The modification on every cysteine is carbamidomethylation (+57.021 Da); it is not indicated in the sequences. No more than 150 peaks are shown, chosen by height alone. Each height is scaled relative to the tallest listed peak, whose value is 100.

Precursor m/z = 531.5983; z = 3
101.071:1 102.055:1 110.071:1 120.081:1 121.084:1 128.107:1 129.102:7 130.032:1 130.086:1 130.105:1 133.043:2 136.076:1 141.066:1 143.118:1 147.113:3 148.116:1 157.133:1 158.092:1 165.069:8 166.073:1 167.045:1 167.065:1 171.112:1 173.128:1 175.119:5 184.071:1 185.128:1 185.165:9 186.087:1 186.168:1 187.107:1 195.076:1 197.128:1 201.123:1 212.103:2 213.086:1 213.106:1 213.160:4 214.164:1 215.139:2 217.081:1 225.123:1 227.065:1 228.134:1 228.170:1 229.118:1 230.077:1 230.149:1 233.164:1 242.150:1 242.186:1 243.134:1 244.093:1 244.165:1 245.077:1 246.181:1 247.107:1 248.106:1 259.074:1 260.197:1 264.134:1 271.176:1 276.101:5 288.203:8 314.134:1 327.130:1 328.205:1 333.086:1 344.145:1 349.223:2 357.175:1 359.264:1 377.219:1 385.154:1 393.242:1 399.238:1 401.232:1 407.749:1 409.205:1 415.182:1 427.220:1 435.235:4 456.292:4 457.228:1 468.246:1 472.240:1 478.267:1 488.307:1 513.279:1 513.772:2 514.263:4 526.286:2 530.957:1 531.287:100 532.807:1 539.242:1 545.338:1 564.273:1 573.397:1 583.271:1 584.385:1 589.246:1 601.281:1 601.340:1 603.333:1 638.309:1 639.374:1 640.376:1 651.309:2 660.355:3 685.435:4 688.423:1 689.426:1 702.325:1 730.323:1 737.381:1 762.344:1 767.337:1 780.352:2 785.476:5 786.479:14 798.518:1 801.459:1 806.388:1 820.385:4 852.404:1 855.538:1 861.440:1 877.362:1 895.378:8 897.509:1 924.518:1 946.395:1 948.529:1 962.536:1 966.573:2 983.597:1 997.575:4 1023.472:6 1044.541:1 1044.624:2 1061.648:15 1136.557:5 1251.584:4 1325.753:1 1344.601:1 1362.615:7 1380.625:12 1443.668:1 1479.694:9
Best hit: IVEDLKDESEPYR, 99%
Mods: none; Molecular formula: C69H109N17O26; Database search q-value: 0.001
Annotated peaks: immonium E = 102.055 | immonium Y = 136.076 | y1-NH3 = 158.092 | y1 = 175.119 | a2 = 185.165 | a2 iso1 = 186.168 | b2 = 213.160 | b2 iso1 = 214.164 | int(SEP) = 314.134 | int(VED) = 344.145 | y3 = 435.235 | b4 = 457.228 | int(DLKD) = 472.240 | y4 = 564.273 | y5 = 651.309 | y6-H2O = 762.344 | y6 = 780.352 | y7-H2O = 877.362 | y7 = 895.378 | y8 = 1023.472 | y9 = 1136.557 | y10 = 1251.584 | y11-H2O = 1362.615 | y11 = 1380.625 | y12 = 1479.694

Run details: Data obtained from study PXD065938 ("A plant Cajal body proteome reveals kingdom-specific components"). Sample species: Nicotiana benthamiana. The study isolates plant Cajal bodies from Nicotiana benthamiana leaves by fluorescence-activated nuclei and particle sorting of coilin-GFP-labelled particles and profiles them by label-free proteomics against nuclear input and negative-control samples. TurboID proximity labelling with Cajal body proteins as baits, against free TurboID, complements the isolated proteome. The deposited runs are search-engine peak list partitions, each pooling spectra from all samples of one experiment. Experimental condition: material: leaf nuclear fractions and isolated Cajal bodies; extract: fluorescence-activated sorted nuclei and particles, crosslink reversed; method: label-free, Orbitrap Exploris 480, top20 HCD; pooled peak list. The proteins were cleaved with trypsin. Charge deconvolution was applied to those fragments whose charge was readable.